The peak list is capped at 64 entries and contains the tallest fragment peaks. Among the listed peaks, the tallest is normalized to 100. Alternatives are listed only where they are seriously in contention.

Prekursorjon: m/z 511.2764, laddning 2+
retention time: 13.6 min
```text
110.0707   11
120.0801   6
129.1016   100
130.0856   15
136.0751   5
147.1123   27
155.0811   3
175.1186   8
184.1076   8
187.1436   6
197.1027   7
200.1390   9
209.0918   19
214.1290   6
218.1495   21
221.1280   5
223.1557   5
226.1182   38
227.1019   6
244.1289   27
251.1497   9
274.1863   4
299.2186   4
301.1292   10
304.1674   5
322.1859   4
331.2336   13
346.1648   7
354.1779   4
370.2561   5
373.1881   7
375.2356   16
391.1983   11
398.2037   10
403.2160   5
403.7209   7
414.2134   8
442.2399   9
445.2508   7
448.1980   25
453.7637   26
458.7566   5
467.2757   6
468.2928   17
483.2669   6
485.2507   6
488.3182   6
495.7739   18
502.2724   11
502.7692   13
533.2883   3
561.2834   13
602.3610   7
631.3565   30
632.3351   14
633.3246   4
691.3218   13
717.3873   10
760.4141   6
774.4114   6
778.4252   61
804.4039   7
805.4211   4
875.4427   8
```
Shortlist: {"DKFYHLAK": 0.99}
Modifications: none; Intensity explained: 72%; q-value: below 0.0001; Protein match: pre-rRNA 2'-O-ribose RNA methyltransferase FTSJ3 (FTSJ3, Q8IY81); Residues: 13-20; Organism: Homo sapiens; Neutral mass: 1020.538 Da; Stretches of unproven order: none
Peak identities:
110.0707	immonium H
120.0801	immonium F
129.1016	y1-H2O
130.0856	y1-NH3
136.0751	immonium Y
147.1123	y1
200.1390	y2-H2O
218.1495	y2
223.1557	int HL-CO
226.1182	b2-H2O
227.1019	b2-NH3
244.1289	b2
251.1497	int HL
301.1292	int YH
322.1859	int HLA
331.2336	y3
346.1648	b5 2+
373.1881	b3-H2O
391.1983	b3
414.2134	int YHL
445.2508	y7-NH3 2+
448.1980	int FYH
453.7637	y7 2+
468.2928	y4
485.2507	int YHLA
502.2724	p-H2O 2+
502.7692	p-NH3 2+
561.2834	int FYHL
631.3565	y5
691.3218	b5
778.4252	y6
804.4039	b6
875.4427	b7

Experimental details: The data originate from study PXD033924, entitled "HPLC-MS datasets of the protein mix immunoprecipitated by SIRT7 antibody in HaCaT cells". The specimen is from Homo sapiens. Sample details: strain: HaCaT; material: keratinocyte cell lysate; medium: DMEM with 10% fetal bovine serum. Proteins were digested with trypsin. Tandem mass spectra were obtained on Orbitrap Fusion by means of HCD fragmentation.